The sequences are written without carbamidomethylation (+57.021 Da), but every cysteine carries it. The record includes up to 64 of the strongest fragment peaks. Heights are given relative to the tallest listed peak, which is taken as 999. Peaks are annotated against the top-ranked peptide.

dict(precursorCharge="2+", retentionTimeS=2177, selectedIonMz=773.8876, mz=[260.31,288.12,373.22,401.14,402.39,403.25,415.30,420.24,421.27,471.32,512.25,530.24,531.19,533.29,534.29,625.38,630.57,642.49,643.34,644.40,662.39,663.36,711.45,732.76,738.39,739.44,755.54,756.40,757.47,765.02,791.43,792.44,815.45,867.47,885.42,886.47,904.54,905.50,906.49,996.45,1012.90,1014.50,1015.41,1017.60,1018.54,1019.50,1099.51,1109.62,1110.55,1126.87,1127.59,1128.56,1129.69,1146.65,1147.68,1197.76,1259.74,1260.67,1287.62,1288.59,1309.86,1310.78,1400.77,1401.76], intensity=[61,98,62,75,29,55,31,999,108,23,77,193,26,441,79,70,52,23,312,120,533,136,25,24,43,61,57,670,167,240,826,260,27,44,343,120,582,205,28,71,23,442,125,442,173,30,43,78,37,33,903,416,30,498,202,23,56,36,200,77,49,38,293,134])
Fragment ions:
mz,ion
260.31,y(2) +LK
420.24,y(3) +C
533.29,y(4) +L
662.39,y(5) +E
791.43,y(6) +E
904.54,y(7) +L
1017.60,y(8) +L
1146.65,y(9) +E
1259.74,y(10) +I
630.57,y(10)++
288.12,b(3) +DGD
401.14,b(4) +I
530.24,b(5) +E
643.34,b(6) +L
756.40,b(7) +L
885.42,b(8) +E
1014.50,b(9) +E
1127.59,b(10) +L
1287.62,b(11) +C
1400.77,b(12) +L
403.25,y(3)-NH3
512.25,b(5)-H2O
625.38,b(6)-H2O
738.39,b(7)-H2O
867.47,b(8)-H2O
996.45,b(9)-H2O
1109.62,b(10)-H2O
373.22,a(4)
1099.51,a(10)
765.02,parent-H2O++
421.27,y(3) 13C
531.19,b(5) 13C
534.29,y(4) 13C
663.36,y(5) 13C
757.47,b(7) 13C
792.44,y(6) 13C
905.50,y(7) 13C
1015.41,b(9) 13C
1018.54,y(8) 13C
1110.55,b(10)-H2O 13C
1128.56,b(10) 13C
1147.68,y(9) 13C
1260.67,y(10) 13C
1288.59,b(11) 13C
1401.76,b(12) 13C
Top candidate: DGDIELLEELCLK
Assignment confidence: 0.99
Mods: only the fixed ones | Elemental formula: C66H111N15O25S | Precursor error: +0.7 ppm | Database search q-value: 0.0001

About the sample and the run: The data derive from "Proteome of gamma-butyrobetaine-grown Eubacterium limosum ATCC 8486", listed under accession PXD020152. The origin of the sample is Eubacterium limosum. Cells lysed (RIPA, urea/thiourea), TCA precipitated, reduced, alkylated, trypsin digested; online 2D LC (high-pH C18 in 8 fractions, then low-pH C18) on Orbitrap Fusion, data-dependent MS/MS. Experimental condition: strain: ATCC 8486; genome: CP019962.1; material: cells; treatment: gamma-butyrobetaine as growth substrate; dose: 50 mM; medium: defined anaerobic low salt medium. Digestion was done with trypsin. Which instrument? Orbitrap Fusion. Low-resolution MS/MS; allow 0.5 m/z on fragment masses.